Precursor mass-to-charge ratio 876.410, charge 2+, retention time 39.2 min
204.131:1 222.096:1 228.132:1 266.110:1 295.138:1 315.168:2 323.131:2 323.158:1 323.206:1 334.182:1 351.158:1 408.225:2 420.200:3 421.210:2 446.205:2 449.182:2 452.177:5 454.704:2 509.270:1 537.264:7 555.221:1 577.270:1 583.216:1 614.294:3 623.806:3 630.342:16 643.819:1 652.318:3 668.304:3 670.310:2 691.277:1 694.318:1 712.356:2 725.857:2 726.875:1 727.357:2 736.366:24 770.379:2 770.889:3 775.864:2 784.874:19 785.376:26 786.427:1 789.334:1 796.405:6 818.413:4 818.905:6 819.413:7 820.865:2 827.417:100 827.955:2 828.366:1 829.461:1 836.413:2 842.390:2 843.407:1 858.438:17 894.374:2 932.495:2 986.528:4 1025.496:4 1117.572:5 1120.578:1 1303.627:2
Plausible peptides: {"LS[+79.9663]PAGEMKPMPLSEGK": "very high"}
Modified residues: phosphorylation on S2; Elemental formula: C72H123N18O26PS2; Monoisotopic mass: 1750.8035 Da; Matched intensity: 65%; Bonds covered: 9 of 15; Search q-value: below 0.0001; Protein match: Bcl-2-like protein 13 (BCL2L13, Q9BXK5); Position in protein: 443-458; Taxon: Homo sapiens; Measured neutral mass: 1750.805 Da
Peak identities: 204.131 is y2 | 420.200 is y4 | 630.342 is y6 | 858.438 is y8 | 986.528 is y9 | 1117.572 is y10 | 623.806 is y11^2+ | 1303.627 is y12 | 652.318 is y12^2+ | 736.366 is y14^2+ | 449.182 is b4 | 894.374 is b8 | 315.168 is y3-18 | 421.210 is y8-17^2+ | 643.819 is y12-17^2+ | 727.357 is y14-18^2+ | 770.889 is y15-98^2+ | 408.225 is b5-98 | 537.264 is b6-98 | 668.304 is b7-98 | 796.405 is b8-98 | 725.857 is b14-98^2+ | 827.417 is precursor-98^2+ | 446.205 is int GEMK | 614.294 is int PAGEMK

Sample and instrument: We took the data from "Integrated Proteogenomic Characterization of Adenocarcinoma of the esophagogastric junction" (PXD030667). Species sampled: Homo sapiens. Peptides were produced with trypsin as the protease. Spectrometer: autoflex.